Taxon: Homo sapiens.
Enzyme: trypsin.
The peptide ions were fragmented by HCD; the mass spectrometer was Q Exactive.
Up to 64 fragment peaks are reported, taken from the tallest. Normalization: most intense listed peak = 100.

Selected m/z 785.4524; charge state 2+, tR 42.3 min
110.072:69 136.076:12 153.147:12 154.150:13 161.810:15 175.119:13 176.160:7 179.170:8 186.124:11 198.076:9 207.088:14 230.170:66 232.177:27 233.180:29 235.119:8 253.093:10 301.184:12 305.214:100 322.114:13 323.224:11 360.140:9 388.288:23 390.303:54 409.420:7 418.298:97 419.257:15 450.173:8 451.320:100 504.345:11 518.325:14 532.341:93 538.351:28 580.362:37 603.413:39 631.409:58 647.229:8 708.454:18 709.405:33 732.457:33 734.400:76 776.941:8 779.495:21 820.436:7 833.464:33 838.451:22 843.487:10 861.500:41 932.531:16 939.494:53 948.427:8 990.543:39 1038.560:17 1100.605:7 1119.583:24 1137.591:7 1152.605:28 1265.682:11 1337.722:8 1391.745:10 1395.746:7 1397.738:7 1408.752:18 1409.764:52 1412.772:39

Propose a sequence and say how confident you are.
[TMTpro]-LNVTEQ[Deamidated]EK[TMTpro], probability 99%

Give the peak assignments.
mz,ion
451.320,y1
305.214,whole tag
418.298,b1
532.341,b2
631.409,b3
390.303,a1
939.494,y5
861.500,b5
603.413,a3
990.543,b6
580.362,y2
732.457,b4
709.405,y3
1152.605,y7
1119.583,b7
838.451,y4
1038.560,y6
504.345,a2
843.487,b5-H2O
360.140,internal-TEQ[Deamidated]
776.941,prec-NH3 2+
820.436,y4-H2O

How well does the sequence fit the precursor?
Against the calculated m/z of 785.4526, the error is -0.3 ppm.

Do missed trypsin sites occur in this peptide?
No.

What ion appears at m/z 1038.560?
m/z 1038.560 is identified as y6, representing the last 6 residues (VTEQEK), charge 1+.